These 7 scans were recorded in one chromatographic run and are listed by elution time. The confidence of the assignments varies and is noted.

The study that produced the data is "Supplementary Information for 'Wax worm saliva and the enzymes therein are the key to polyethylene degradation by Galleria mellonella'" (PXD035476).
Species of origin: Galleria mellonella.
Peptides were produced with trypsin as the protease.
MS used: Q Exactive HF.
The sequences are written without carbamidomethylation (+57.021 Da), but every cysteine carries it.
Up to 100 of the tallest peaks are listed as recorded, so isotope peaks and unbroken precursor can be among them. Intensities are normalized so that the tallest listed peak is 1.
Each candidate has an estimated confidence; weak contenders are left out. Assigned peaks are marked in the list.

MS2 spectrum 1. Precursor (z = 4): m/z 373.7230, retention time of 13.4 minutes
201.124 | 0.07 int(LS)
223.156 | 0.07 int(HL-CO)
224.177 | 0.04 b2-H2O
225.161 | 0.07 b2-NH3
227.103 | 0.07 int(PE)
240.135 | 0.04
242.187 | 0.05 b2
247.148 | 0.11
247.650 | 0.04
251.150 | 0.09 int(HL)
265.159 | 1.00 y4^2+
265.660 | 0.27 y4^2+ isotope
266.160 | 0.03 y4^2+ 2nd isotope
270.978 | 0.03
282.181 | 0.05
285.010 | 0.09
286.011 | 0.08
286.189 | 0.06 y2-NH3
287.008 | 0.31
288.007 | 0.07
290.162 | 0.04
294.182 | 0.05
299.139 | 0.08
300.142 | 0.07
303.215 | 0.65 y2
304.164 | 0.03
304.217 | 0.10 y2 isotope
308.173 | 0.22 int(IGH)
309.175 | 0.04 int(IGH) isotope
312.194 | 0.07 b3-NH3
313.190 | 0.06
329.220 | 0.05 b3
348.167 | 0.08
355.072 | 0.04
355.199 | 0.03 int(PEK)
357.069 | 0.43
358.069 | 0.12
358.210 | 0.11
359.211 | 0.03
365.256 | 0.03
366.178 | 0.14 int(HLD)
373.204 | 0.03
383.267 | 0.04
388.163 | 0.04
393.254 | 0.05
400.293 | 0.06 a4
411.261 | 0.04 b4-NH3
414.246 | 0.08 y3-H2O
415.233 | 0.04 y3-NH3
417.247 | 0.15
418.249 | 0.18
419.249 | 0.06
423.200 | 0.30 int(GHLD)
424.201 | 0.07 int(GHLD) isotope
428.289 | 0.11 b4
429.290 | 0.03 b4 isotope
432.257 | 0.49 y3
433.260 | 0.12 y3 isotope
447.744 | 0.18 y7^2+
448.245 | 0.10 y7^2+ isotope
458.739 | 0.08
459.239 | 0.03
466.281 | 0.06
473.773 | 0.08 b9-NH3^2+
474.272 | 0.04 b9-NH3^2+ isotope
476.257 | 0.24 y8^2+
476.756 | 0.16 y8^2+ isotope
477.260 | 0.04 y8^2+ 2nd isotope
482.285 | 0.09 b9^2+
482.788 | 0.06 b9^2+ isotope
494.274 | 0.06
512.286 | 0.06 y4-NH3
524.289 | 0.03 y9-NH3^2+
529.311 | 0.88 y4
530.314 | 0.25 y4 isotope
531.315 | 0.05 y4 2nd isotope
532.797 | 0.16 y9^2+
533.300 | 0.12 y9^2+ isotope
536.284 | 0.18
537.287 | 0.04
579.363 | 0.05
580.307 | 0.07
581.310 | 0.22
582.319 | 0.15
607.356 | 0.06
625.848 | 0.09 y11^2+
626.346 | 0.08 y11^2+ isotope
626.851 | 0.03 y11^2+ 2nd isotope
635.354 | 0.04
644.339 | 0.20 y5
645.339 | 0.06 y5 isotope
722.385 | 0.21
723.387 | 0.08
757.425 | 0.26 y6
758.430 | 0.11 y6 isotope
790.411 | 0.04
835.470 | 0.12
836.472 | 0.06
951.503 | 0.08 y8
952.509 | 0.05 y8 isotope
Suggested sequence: KLSVIGHLDPEKR (0.99)

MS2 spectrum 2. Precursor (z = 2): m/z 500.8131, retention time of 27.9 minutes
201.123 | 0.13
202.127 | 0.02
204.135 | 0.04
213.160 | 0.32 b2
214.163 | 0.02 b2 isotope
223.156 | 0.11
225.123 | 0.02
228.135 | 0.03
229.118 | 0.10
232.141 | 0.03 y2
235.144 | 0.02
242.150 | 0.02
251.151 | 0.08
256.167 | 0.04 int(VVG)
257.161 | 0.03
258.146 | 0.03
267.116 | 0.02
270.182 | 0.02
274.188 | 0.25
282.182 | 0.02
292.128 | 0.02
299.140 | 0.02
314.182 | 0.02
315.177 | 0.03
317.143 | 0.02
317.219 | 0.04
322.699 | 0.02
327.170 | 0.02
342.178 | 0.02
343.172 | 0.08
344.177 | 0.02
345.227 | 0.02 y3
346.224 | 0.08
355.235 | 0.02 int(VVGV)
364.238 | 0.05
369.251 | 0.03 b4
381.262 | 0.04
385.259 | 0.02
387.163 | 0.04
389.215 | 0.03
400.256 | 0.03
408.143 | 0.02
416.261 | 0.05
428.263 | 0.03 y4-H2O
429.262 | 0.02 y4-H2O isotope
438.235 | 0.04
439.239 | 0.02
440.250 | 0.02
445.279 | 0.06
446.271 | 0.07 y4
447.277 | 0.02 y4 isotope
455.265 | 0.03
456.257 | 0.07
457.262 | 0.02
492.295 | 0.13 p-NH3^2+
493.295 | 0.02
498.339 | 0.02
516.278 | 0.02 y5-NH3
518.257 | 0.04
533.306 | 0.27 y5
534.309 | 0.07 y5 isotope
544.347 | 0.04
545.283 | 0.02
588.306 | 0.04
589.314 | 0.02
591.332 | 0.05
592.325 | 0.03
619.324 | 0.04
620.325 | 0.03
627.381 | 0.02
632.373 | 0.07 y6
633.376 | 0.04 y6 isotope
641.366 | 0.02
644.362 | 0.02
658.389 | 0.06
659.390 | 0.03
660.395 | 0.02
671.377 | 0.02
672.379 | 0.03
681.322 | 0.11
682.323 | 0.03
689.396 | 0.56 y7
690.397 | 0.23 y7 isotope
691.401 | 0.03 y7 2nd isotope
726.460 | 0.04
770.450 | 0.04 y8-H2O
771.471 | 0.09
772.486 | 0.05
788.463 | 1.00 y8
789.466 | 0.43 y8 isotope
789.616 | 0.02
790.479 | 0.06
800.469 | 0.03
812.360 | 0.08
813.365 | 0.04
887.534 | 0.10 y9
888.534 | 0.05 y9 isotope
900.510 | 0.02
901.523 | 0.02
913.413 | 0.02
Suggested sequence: IVVGVSTIGR (0.99)

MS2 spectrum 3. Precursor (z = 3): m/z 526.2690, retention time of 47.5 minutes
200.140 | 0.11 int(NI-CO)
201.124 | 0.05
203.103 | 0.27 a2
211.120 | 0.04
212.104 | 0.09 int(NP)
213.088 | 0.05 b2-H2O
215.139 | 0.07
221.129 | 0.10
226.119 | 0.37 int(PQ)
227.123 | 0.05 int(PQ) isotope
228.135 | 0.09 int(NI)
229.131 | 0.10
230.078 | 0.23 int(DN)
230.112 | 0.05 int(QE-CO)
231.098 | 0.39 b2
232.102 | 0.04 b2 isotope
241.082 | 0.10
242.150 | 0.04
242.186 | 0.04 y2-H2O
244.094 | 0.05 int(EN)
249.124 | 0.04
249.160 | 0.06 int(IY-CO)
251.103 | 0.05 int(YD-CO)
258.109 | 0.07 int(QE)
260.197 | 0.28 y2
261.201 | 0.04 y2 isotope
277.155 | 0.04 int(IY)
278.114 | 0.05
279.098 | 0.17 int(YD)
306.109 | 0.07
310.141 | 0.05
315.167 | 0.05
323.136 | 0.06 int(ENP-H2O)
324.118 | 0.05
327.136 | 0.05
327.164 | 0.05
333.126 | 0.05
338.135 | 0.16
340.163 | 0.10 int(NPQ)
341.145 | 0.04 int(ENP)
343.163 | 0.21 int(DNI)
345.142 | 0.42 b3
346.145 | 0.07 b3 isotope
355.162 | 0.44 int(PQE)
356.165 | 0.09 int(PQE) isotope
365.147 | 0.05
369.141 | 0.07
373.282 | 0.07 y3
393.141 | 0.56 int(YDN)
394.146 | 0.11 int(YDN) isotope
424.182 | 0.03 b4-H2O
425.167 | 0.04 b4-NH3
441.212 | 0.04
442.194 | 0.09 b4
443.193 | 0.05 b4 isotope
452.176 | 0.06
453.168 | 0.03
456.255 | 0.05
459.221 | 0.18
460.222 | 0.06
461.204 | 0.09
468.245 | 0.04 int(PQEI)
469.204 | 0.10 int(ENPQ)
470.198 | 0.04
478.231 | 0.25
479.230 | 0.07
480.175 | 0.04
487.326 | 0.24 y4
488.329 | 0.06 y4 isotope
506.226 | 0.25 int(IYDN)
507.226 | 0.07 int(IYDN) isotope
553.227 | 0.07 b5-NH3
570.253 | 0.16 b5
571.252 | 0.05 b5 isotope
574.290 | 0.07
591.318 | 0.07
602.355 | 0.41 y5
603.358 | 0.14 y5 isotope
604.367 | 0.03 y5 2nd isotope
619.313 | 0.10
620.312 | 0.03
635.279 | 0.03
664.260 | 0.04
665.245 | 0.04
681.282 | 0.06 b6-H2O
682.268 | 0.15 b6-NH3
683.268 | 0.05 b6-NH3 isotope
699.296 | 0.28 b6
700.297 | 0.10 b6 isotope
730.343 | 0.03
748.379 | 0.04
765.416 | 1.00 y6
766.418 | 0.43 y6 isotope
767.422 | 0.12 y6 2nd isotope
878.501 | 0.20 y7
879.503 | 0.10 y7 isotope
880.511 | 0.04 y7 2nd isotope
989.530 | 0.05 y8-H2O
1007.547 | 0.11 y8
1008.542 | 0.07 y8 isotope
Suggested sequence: TENPQEIYDNILK (0.99)
Source protein: Apolipophorin isoform X1 (LOC113521068, A0A6J1X726) | Protein positions: 683-695

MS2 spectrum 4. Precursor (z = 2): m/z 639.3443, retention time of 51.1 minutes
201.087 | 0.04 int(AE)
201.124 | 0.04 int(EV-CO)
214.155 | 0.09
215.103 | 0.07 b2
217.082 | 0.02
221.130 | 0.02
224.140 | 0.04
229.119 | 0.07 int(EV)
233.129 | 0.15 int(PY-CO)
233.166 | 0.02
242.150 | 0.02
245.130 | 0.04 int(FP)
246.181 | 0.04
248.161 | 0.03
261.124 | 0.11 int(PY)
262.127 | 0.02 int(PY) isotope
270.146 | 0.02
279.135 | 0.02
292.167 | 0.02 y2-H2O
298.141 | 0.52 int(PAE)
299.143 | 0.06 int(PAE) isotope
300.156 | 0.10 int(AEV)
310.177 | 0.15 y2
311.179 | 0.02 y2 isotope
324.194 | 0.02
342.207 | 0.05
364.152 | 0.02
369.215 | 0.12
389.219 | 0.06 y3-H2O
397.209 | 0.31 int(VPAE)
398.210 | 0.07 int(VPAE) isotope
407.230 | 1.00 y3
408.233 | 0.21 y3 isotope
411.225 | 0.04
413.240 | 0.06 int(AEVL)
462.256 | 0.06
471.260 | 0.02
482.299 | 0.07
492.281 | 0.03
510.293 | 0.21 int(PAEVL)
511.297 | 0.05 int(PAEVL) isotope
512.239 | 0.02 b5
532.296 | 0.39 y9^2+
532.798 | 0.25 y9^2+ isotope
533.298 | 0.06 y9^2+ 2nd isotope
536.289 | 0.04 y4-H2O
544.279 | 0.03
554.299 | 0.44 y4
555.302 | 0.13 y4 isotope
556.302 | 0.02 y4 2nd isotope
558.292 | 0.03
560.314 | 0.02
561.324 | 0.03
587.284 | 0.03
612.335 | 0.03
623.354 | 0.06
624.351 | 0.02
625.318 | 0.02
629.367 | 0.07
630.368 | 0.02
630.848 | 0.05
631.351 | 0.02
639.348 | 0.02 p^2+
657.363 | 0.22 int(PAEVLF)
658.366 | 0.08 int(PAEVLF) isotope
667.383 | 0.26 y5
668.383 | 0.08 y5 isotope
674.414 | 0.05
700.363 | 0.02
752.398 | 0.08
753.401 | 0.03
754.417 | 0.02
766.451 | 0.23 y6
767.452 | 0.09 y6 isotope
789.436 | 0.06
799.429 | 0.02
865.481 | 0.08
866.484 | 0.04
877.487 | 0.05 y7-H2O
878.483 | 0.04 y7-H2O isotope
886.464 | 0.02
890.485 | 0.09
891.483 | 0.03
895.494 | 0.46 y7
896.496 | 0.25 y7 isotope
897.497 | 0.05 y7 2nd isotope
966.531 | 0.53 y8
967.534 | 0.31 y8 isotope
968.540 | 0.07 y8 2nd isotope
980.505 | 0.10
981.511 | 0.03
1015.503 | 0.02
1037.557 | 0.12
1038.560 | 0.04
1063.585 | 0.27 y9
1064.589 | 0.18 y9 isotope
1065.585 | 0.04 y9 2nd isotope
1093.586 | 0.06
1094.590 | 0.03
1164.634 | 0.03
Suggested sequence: DVPAEVLFPYK (0.99)

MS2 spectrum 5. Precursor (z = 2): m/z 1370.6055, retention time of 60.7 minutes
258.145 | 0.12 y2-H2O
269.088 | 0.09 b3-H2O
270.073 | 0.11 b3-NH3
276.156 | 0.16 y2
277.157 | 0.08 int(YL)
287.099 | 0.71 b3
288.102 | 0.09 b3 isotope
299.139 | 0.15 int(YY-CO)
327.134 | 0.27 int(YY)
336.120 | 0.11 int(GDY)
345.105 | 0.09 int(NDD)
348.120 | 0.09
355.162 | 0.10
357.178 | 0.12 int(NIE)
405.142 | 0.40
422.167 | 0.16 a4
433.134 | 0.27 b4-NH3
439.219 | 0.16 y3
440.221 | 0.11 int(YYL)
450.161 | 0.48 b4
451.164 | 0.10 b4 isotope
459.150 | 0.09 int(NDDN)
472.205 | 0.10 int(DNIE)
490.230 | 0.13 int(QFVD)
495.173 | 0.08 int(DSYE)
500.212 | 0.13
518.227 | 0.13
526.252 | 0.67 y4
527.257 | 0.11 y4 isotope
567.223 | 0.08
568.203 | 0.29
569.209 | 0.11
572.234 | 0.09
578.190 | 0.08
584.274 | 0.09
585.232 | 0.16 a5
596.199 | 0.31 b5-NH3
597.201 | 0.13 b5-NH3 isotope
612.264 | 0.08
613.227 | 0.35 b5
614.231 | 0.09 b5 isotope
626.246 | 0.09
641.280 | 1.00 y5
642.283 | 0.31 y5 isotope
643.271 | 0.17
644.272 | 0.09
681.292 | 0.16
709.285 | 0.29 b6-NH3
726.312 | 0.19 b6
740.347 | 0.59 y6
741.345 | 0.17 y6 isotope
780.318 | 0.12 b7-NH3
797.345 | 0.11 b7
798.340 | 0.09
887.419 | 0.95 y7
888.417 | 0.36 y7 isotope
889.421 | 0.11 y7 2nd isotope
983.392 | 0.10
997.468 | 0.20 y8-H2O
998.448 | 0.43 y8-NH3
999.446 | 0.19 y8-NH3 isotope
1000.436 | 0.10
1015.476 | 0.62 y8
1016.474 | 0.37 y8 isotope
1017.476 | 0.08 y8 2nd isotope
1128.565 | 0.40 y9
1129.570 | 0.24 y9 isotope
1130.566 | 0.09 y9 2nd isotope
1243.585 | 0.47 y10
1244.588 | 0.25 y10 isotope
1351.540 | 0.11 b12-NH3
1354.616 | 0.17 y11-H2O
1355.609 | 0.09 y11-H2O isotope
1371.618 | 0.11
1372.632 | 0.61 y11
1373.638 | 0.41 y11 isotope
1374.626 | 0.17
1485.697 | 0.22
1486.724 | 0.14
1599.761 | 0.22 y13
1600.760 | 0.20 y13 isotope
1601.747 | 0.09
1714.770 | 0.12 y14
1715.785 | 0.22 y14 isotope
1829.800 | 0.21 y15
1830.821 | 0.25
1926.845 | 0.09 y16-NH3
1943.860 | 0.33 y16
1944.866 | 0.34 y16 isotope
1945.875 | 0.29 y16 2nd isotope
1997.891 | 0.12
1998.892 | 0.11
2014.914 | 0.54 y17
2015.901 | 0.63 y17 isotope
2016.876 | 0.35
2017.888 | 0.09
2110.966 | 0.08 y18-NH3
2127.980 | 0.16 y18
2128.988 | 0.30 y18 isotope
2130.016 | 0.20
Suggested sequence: NGDYYLANDDNIEDIQFVDSYEK (0.99)
Source protein: Arylphorin-like (LOC113516215, A0ABM3N0F0) | Protein positions: 317-339

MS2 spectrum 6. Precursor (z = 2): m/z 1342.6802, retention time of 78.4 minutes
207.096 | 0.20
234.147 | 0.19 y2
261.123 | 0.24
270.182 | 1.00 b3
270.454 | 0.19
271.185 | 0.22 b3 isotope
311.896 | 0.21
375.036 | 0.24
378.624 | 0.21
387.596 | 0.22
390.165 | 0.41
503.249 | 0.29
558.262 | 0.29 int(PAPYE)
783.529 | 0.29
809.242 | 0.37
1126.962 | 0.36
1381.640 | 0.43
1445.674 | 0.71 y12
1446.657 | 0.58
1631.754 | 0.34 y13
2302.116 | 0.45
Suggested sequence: GIVLPAPYEIWPEYFM[+15.9949]NSDVLSK (0.60)

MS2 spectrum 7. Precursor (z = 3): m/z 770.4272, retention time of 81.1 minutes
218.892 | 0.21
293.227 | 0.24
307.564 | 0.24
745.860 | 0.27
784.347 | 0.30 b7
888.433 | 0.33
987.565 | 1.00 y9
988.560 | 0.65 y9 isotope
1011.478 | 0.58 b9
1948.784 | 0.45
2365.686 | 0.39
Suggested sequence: YTGAYDIVQLVVPLNALNFAK (0.60)